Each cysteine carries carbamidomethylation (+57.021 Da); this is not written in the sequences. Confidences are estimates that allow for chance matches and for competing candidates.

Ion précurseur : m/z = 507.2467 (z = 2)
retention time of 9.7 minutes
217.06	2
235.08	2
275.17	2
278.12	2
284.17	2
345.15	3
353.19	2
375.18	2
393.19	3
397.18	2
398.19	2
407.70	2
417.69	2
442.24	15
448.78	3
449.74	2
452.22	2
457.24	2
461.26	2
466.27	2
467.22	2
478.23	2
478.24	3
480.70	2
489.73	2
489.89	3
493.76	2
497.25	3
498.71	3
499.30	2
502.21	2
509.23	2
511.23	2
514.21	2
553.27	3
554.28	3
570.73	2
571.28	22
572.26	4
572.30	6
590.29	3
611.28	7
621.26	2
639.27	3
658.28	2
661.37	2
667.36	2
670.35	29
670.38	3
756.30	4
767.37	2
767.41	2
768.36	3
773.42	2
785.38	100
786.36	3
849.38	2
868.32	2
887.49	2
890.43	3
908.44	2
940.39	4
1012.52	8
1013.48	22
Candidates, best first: {"DIDVEASHK": 0.99}
PTMs: none | Elemental formula: C42H68N12O17 | Monoisotopic mass: 1012.4825 Da | Share of listed intensity explained: 62% | Backbone bonds with an ion: 6 of 8 | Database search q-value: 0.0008
Fragment ions: 785.38 is y7, 670.35 is y6, 571.28 is y5, 1013.48 is precursor, 442.24 is y4, 572.26 is b5, 393.19 is y7^2, 553.27 is y5-18, 768.36 is y7-17, 449.74 is y8^2, 849.38 is b8-18, 767.37 is y7-18, 353.19 is y3-18, 284.17 is y2

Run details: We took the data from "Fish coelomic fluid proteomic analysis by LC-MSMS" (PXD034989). Conditions of this sample: organism: Oncorhynchus mykiss. Peptides were produced with trypsin as the protease. Mass spectrometer: timsTOF Pro.